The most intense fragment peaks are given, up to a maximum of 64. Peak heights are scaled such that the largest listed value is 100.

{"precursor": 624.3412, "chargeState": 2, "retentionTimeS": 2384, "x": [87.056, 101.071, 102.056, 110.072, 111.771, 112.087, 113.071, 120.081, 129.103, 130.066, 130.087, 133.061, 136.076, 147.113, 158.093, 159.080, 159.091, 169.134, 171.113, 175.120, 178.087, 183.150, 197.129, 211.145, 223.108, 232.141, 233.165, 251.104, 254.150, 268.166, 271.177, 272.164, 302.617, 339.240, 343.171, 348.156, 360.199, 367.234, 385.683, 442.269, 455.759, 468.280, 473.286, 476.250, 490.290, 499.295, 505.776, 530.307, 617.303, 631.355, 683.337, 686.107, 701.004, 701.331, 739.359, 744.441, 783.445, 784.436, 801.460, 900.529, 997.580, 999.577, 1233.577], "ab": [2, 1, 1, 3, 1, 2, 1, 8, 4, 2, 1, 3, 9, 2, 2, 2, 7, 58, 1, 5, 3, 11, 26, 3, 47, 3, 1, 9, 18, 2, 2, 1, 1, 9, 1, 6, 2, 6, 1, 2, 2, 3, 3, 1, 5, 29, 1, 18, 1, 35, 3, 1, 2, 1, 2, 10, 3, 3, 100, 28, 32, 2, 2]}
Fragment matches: y8 at 801.460, int PV-CO at 169.134, a2 at 223.108, y6 at 631.355, y10 at 997.580, y10^2 at 499.295, y9 at 900.529, int PV at 197.129, y5 at 530.307, int PVG at 254.150, y7 at 744.441, imm Y at 136.076, b2 at 251.104, int PVGL at 367.234, b3 at 348.156, y1 at 175.120, y10-H2O^2 at 490.290, y8-NH3 at 784.436, y8-H2O at 783.445, y4 at 473.286, int PVGLT at 468.280, y2 at 232.141, y3 at 360.199, y1-NH3 at 158.093, imm R-NH3 at 112.087, int GL at 171.113, imm Q at 101.071, y3-NH3 at 343.171
First choice: SYPVGLTGLQGR, secure, 99%
Modified residues: none | Intensity explained: 83% | Bond coverage: 10 of 11 | Protein: Uncharacterized protein (FUG_LOCUS431529, A0A4U9FE68) | Position in protein: 118-129 | Taxon: Gibberella zeae | Observed mass: 1246.668 Da

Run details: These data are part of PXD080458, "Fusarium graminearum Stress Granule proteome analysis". Organism(s): Fusarium graminearum. The protease here was trypsin. Data acquired on Q Exactive.